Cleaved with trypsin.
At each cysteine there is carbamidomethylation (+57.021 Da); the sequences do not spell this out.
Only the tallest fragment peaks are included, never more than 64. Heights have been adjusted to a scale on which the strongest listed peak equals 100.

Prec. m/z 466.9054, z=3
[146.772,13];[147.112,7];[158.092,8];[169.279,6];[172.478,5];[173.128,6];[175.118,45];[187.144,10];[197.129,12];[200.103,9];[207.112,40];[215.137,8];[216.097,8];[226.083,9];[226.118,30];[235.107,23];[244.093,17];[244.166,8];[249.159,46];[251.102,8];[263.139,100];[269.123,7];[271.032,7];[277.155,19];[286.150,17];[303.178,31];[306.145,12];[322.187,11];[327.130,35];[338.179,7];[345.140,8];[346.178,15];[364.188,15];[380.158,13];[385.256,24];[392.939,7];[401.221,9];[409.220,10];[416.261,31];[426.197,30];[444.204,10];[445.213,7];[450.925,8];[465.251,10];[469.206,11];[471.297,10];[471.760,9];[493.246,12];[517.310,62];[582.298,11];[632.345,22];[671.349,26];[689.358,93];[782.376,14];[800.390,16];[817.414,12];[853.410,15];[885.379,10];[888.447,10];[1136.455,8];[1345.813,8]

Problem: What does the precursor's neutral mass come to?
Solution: With 1.00728 as the proton mass, (m/z − 1.00728) × 3 = 1397.694 Da.

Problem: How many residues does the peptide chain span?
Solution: Number of residues: 12.

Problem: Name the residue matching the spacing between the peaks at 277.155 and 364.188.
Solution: A difference of 87.033 is observed; it matches serine (S), residue mass 87.032.

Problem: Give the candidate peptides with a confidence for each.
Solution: LYSFAQGDTLQR (0.99)

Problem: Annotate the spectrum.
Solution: y1-NH3+ = 158.092, y1+ = 175.118, TL-CO internal = 187.144, TL-H2O internal = 197.129, AQ internal = 200.103, SF-CO internal = 207.112, TL internal = 215.137, SF internal = 235.107, a2+ = 249.159, YS internal = 251.102, b2+ = 277.155, y2-NH3+ = 286.150, y2+ = 303.178, SFA internal = 306.145, b3-H2O+ = 346.178, b3+ = 364.188, y7++ = 409.220, y3+ = 416.261, YSFA internal = 469.206, b4-H2O+ = 493.246, y4+ = 517.310, b5+ = 582.298, y5+ = 632.345, y6-H2O+ = 671.349, y6+ = 689.358, y7-NH3+ = 800.390, y7+ = 817.414, y8+ = 888.447

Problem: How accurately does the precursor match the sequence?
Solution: Calc. m/z 466.9053, error +0.3 ppm.

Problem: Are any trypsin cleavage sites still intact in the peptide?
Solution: No, none.

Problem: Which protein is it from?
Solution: Protein RRC1-like (At5g10800, F4KIA8), residues 383 to 394 (not unique: other genes encoding it, 4).